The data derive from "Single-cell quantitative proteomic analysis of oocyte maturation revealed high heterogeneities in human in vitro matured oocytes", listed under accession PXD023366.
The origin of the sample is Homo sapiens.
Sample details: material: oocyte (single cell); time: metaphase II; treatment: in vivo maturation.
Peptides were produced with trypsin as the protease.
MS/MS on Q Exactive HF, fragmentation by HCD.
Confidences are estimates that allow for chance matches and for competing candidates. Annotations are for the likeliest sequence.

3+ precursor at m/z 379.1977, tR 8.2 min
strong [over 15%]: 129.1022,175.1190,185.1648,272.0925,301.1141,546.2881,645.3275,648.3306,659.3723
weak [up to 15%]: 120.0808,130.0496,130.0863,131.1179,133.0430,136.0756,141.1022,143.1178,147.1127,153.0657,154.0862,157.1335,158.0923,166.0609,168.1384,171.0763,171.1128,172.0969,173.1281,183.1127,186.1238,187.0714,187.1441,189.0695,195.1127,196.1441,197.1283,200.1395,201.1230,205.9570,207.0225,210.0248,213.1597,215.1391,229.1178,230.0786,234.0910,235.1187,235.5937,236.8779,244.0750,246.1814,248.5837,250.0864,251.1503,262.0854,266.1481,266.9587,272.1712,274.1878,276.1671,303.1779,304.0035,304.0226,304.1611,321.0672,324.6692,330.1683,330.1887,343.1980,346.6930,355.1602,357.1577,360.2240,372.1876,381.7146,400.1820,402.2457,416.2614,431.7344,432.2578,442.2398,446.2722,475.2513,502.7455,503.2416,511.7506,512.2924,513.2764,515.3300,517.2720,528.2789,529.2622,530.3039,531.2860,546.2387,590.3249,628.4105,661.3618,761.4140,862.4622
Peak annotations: 175.1190 y1 | 304.1611 y2 | 432.2578 y3 | 648.3306 y5 | 324.6692 y5++ | 761.4140 y6 | 862.4622 y7 | 431.7344 y7++ | 511.7506 y8++ | 158.0923 y1-NH3 | 502.7455 y8-H2O++ | 503.2416 y8-NH3++ | 357.1577 b3-H2O | 133.0430 imm. C(cam)
Peptide: IC(+57.02)TLSEKER
Estimated confidence: 0.90
Theoretical neutral mass: 1134.5703 Da
Precursor error: +0.8 ppm
Matched intensity: 12%
Backbone bonds with an ion: 7 of 8
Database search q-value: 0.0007
Source protein: Albumin (ALB, P02768)
Protein's organism: Homo sapiens
Observed mass: 1134.571 Da